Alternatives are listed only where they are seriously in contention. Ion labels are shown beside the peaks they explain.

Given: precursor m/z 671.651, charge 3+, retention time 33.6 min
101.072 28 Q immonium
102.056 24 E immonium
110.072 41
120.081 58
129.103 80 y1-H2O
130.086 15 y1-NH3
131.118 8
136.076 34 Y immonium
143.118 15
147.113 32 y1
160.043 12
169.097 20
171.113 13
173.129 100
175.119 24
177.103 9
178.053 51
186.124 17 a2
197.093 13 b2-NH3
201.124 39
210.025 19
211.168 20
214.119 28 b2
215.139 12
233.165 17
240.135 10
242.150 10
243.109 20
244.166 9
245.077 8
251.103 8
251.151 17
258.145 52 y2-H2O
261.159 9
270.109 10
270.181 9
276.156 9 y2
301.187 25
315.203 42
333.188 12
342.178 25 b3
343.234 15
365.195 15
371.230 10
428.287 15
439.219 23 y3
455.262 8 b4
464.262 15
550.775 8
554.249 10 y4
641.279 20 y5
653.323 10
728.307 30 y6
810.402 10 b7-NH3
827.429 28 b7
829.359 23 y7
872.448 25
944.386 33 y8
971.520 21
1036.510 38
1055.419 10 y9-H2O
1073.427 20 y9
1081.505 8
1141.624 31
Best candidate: VNQIKDEIEDTSSDYEK
ID confidence: almost certain, 99%
Competing matches: none found
Backbone bonds with an ion: 13 of 16
Residues the ladder does not order: V1-N2, K5-E7

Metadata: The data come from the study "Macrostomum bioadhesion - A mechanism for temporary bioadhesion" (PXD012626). organism=Macrostomum lignano. Sample details: strain: DV1; material: tail tissue; extract: deglycosylated. Proteins were proteolysed with trypsin. Spectra were recorded on Q Exactive using HCD fragmentation.